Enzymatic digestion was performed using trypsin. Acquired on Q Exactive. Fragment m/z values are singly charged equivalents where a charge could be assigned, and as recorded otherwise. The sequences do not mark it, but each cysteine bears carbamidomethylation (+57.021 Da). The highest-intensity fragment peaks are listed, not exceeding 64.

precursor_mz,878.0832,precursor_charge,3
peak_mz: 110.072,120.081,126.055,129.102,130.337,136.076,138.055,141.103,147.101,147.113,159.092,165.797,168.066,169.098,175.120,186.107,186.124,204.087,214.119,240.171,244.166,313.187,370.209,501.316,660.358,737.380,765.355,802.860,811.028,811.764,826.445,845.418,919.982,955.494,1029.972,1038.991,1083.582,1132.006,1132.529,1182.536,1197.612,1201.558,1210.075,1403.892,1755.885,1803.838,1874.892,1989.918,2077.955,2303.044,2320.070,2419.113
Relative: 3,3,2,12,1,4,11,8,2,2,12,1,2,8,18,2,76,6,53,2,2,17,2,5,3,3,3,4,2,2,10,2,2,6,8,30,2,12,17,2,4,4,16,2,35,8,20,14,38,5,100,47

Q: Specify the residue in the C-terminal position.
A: That is arginine (R).

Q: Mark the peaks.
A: 110.07 -> imm. H | 120.08 -> imm. F | 159.09 -> imm. W | 175.12 -> y1 | 186.12 -> a2 | 214.12 -> b2 | 313.19 -> b3 | 370.21 -> b4 | 501.32 -> y4 | 737.38 -> y12++ | 826.45 -> y7 | 845.42 -> y14++ | 955.49 -> y8 | 1029.97 -> y18-H2O++ | 1038.99 -> y18++ | 1083.58 -> y9 | 1132.01 -> y19++ | 1197.61 -> y10 | 1201.56 -> y21-NH3++ | 1210.08 -> y21++ | 1803.84 -> y15 | 1874.89 -> y16 | 1989.92 -> y17 | 2303.04 -> y20-NH3 | 2320.07 -> y20 | 2419.11 -> y21

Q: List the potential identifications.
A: NVVGWSDANSEEFNKESTHQVVR
Match confidence: 99%

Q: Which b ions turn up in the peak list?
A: b2, b3 and b4.

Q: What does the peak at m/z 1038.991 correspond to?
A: The ion y18++ accounts for m/z 1038.991: the last 18 residues (SDANSEEFNKESTHQVVR), charge 2+.

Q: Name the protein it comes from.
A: CTP synthase (TB927.1.1240, Q4GZ95), residues 432 to 454.